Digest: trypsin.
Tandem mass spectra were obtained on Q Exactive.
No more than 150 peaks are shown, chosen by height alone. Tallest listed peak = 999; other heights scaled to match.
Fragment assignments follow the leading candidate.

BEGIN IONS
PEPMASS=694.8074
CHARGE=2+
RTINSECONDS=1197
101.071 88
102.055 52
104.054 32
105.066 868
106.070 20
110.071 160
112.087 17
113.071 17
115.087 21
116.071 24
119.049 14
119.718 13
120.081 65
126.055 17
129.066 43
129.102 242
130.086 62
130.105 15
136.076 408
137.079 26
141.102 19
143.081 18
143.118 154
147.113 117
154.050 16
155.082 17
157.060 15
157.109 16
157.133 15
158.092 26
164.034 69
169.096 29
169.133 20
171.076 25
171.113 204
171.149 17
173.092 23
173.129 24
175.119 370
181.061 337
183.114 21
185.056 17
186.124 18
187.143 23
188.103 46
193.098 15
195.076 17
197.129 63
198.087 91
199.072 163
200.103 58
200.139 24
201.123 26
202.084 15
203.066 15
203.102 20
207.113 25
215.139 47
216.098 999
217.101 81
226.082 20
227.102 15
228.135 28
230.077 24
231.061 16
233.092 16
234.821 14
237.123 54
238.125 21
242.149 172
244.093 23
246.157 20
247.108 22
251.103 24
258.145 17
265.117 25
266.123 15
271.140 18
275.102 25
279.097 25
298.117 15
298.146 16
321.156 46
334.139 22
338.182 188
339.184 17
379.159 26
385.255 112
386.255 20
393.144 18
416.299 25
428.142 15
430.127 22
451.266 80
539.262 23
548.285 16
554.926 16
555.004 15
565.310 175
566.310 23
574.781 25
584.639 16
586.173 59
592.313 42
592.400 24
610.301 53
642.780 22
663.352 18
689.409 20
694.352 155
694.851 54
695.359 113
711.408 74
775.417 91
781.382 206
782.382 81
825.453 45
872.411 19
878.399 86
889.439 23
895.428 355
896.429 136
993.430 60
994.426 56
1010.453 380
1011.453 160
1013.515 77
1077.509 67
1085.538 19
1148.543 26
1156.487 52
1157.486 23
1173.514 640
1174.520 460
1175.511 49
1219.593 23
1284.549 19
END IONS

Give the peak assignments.
* 101.071 = imm Q
* 102.055 = imm E
* 112.087 = imm R-NH3
* 136.076 = imm Y
* 137.079 = imm Y isotope
* 157.109 = y1-H2O
* 158.092 = y1-NH3
* 175.119 = y1
* 188.103 = a2
* 198.087 = b2-H2O
* 199.072 = b2-NH3
* 200.139 = internal-NL-CO
* 202.084 = internal-NS
* 216.098 = b2
* 217.101 = b2 isotope
* 226.082 = internal-EN-H2O
* 228.135 = internal-NL
* 230.077 = internal-DN
* 244.093 = internal-EN
* 251.103 = internal-YD-CO
* 279.097 = internal-YD
* 321.156 = y2-NH3
* 338.182 = y2
* 339.184 = y2 isotope
* 379.159 = b3
* 451.266 = y3
* 548.285 = y4-NH3
* 565.310 = y4
* 566.310 = y4 isotope
* 642.780 = y10-NH3++
* 781.382 = y6
* 782.382 = y6 isotope
* 878.399 = y7-NH3
* 895.428 = y7
* 896.429 = y7 isotope
* 993.430 = y8-NH3
* 994.426 = y8-NH3 isotope
* 1010.453 = y8
* 1011.453 = y8 isotope
* 1156.487 = y9-NH3
* 1157.486 = y9-NH3 isotope
* 1173.514 = y9
* 1174.520 = y9 isotope
* 1284.549 = y10-NH3

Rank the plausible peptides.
{"SQYDNSENLYR": "99%"}

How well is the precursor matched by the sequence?
Theoretical m/z 694.8075; mass error -0.1 ppm.

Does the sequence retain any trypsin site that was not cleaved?
It has none.